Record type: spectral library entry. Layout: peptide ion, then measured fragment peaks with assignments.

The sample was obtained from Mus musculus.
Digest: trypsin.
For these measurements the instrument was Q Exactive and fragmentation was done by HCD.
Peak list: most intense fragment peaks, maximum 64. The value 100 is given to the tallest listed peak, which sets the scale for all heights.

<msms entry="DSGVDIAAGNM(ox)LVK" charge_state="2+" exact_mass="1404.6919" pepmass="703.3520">
<mass>120.081 126.055 129.102 130.086 136.076 138.055 145.097 147.113 157.097 168.065 175.071 185.056 186.076 197.055 201.123 203.066 204.086 215.102 229.118 233.164 235.107 242.077 244.128 244.166 246.181 249.160 260.088 261.160 272.125 300.155 313.150 319.107 331.161 341.147 359.157 359.266 369.138 427.221 428.176 456.175 474.184 486.210 488.199 503.226 559.264 569.255 587.265 602.288 613.365 620.343 640.291 658.299 677.366 684.407 748.402 755.439 819.437 868.520 932.516 966.509 983.552 1047.552 1202.684 1203.674</mass>
<i>14 9 41 16 17 17 6 25 6 7 9 22 8 6 15 16 12 5 11 8 5 100 7 13 8 6 38 6 32 7 12 7 33 14 37 7 5 5 6 18 35 5 4 5 6 5 9 4 13 5 5 6 40 24 49 45 74 10 20 5 35 45 6 7</i>
<annotation>"" "" "y1-18" "y1-17" "" "" "" "y1" "int. GV" "" "a2" "b2-18" "" "" "int. DI-28" "b2" "" "int. VD" "int. DI" "" "" "b3-18" "int. SGV" "" "y2" "" "b3" "" "int. GVD" "int. DIA" "" "int. GNM(ox)" "a4" "b4-18" "b4" "y3" "" "" "" "b5-18" "b5" "" "" "" "" "b6-18" "b6" "" "y6-64" "y5" "b7-18" "b7" "y6" "y7-64" "y7" "y8-64" "y8" "y9-64" "y9" "" "y10-64" "y10" "" ""</annotation>
</msms>
How sure: confident

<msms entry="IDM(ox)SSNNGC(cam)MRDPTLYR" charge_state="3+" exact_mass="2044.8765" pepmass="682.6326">
<mass>102.055 110.072 113.559 120.081 129.066 129.102 136.075 147.113 159.683 171.077 173.129 175.119 182.045 183.113 185.092 200.140 201.123 221.083 225.044 226.121 229.118 235.074 239.094 244.166 256.128 263.070 266.373 272.172 310.645 324.146 327.165 376.154 387.410 430.897 545.911 618.734 634.795 649.368 662.059 691.814 734.409 740.324 748.836 763.369 783.842 792.355 826.872 835.872 839.839 877.389 880.340 909.386 926.391 934.901 963.469 966.907 1022.382 1049.498 1050.492 1051.518 1071.410 1163.579 1424.264 2073.371</mass>
<i>6 12 6 7 7 24 12 9 8 7 53 39 22 17 6 7 63 10 6 7 18 10 14 11 11 20 6 17 7 7 16 14 6 6 8 6 17 100 7 15 9 7 21 6 10 46 13 70 7 33 15 25 12 37 11 34 9 9 19 9 7 12 8 7</i>
<annotation>"" "" "" "" "" "" "imm. Y" "" "" "" "" "y1" "" "" "" "" "a2" "" "" "" "b2" "int. M(ox)S" "" "" "" "int. DM(ox)" "" "" "" "" "" "b3" "" "" "" "" "y10^2" "y5" "" "y11^2" "" "y12-17^2" "y12^2" "" "y13-17^2" "y13^2" "y14-18^2" "y14^2" "" "y15-64^2" "" "y15^2" "" "y16-64^2" "" "y16^2" "" "" "" "y8" "" "" "" ""</annotation>
</msms>
How sure: confident

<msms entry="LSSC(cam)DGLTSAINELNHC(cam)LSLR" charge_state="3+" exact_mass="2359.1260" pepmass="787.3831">
<mass>105.066 125.107 129.103 133.043 155.118 157.060 173.128 175.119 183.113 201.123 213.033 220.074 231.097 242.114 248.070 258.144 260.123 270.144 272.087 276.065 286.139 288.119 333.087 363.097 373.208 375.236 420.118 450.129 488.322 602.223 628.314 631.823 648.347 684.856 720.376 755.371 763.890 785.409 805.902 814.413 870.957 874.472 890.450 899.460 947.966 948.475 956.982 987.555 1012.534 1036.986 1071.991 1080.510 1115.512 1124.026 1141.571 1173.665 1255.622 1368.700 1369.682 1439.723 1440.716 1526.783 1527.753 1627.785</mass>
<i>24 11 7 19 13 8 55 26 24 36 9 9 7 13 34 7 8 26 11 16 8 20 20 23 7 22 9 9 14 7 25 12 31 22 24 10 45 34 18 94 22 9 11 100 8 12 47 16 24 10 11 20 7 14 15 12 46 19 9 9 9 11 8 8</i>
<annotation>"" "" "" "imm. C(cam)" "" "" "a2" "y1" "b2-18" "b2" "" "int. SC(cam)-28" "" "int. TSA-18" "int. SC(cam)" "" "int. TSA" "b3-18" "" "int. C(cam)D" "int. DGL" "" "int. C(cam)DG" "int. SC(cam)D" "int. LTSA" "y3" "int. SC(cam)DG" "int. SSC(cam)D" "y4" "b6-18" "y10^2" "" "y5" "y11^2" "y12^2" "y13-17^2" "y13^2" "y6" "y14-17^2" "y14^2" "y15^2" "" "" "y7" "y17-18^2" "y17-17^2" "y17^2" "" "y8" "" "y19-17^2" "y19^2" "y20-17^2" "y20^2" "y9" "" "y10" "y11" "" "" "" "y13" "" ""</annotation>
</msms>
How sure: confident